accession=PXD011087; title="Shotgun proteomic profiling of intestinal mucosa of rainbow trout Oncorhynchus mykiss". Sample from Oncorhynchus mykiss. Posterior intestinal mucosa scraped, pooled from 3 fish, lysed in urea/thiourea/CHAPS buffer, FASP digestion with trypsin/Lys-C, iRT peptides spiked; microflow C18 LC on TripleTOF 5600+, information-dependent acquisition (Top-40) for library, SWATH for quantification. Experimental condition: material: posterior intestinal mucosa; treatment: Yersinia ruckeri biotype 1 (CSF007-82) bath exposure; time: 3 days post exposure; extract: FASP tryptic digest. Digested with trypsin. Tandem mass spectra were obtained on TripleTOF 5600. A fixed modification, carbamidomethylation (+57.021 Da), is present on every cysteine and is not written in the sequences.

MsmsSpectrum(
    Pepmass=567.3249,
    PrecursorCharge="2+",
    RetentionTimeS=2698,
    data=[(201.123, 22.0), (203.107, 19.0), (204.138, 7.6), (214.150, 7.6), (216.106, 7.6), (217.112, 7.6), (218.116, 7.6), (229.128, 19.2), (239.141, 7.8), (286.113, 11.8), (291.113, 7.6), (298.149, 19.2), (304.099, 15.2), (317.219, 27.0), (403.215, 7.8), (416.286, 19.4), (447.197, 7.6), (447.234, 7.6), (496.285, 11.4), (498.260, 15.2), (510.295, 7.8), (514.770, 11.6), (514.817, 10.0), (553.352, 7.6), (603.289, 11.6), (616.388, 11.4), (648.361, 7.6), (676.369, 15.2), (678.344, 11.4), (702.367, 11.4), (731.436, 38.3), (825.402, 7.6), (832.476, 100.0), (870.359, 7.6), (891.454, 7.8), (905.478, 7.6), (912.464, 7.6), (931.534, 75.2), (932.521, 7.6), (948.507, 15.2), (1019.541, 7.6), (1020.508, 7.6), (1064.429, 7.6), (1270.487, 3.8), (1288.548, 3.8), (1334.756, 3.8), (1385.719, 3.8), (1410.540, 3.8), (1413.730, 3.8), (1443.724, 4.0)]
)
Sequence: TTVTDSIVLGK (almost certain, 99%)
Chemical formula: C49H88N12O18 | Precursor mass error: +1.1 ppm | Explained intensity: 43% | Cleavages seen: 6 of 10 | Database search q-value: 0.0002 | From protein: Retinol dehydrogenase 3 (LOC110527417, A0A060XU36) | Position in protein: 211-221 | Neutral mass: 1132.635 Da | Stretches of unproven order: D5-I7, G10-K11
Peak assignments: 201.123 -> internal-TV, 204.138 -> y2+, 317.219 -> y3+, 403.215 -> b4+, 416.286 -> y4+, 731.436 -> y7+, 832.476 -> y8+, 931.534 -> y9+